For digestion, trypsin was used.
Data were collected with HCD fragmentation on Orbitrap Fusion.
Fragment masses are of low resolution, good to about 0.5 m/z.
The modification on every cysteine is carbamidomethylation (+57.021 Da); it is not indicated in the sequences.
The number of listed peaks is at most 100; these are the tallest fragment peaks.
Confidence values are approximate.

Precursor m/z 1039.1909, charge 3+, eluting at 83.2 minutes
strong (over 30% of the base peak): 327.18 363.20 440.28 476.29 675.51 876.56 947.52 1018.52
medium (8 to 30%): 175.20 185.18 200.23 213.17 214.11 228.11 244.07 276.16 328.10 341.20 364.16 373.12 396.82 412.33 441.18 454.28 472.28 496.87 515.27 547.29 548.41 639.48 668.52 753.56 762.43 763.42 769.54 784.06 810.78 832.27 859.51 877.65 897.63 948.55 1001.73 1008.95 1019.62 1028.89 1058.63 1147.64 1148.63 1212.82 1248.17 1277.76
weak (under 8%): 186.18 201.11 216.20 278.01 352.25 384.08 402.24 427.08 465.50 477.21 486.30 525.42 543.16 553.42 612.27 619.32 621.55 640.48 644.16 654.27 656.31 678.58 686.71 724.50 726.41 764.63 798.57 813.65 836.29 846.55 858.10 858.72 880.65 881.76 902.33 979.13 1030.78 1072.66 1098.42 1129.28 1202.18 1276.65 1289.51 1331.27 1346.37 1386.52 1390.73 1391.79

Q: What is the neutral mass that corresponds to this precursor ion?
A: Computed: 3114.551 Da. Method: (m/z − 1.00728) × 3.

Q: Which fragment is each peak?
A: 175.20 [y1] | 276.16 [y2] | 363.20 [y3] | 476.29 [y4] | 547.29 [y5] | 675.51 [y6] | 762.43 [y7] | 876.56 [y8] | 947.52 [y9] | 1018.52 [y10] | 1147.64 [y11] | 1276.65 [y12] | 1390.73 [y13] | 213.17 [b2] | 327.18 [b3] | 440.28 [b4] | 553.42 [b5] | 668.52 [b6] | 769.54 [b7] | 897.63 [b9] | 859.51 [y8-NH3] | 185.18 [a2] | 412.33 [a4] | 525.42 [a5] | 364.16 [y3 iso1] | 441.18 [b4 iso1] | 477.21 [y4 iso1] | 548.41 [y5 iso1] | 763.42 [y7 iso1] | 877.65 [y8 iso1] | 948.55 [y9 iso1] | 1019.62 [y10 iso1] | 1391.79 [y13 iso1]

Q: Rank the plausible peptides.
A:
1. LVNILDTGASNLTNADLNEEAANSQALSTR [99%]

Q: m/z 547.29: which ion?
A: The ion y5 gives the peak at m/z 547.29; it corresponds to the last 5 residues (ALSTR), charge 1+.